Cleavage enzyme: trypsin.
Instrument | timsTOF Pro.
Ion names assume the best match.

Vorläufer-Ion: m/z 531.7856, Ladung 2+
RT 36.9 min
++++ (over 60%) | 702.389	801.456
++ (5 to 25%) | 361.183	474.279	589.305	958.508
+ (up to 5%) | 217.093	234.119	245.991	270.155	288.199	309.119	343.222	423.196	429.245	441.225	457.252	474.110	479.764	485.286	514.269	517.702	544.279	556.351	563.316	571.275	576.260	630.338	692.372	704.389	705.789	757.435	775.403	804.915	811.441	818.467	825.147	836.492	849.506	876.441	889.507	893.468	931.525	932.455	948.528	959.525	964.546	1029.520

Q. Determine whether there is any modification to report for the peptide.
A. No reportable modification.

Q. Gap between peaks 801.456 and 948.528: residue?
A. The residue mass of phenylalanine (F) is 147.068, which matches the gap of 147.072.

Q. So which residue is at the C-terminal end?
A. Arginine [R].

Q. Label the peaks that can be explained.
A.
mz,ion
288.199,y2 +IR
702.389,y5 +IDW
801.456,y6 +V
948.528,y7 +F
361.183,b3 +NFV
474.279,b4 +I
589.305,b5 +D
457.252,b4-NH3
571.275,b5-H2O
234.119,a2

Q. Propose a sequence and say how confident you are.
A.
1. NFVIDWIR (prob. 99%)

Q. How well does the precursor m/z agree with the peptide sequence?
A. The theoretical m/z is 531.7902, which gives an error of -8.6 ppm.

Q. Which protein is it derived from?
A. Uncharacterized protein (PDIGIT_LOCUS7959, A0A9W4UGG5), residues 537 to 544.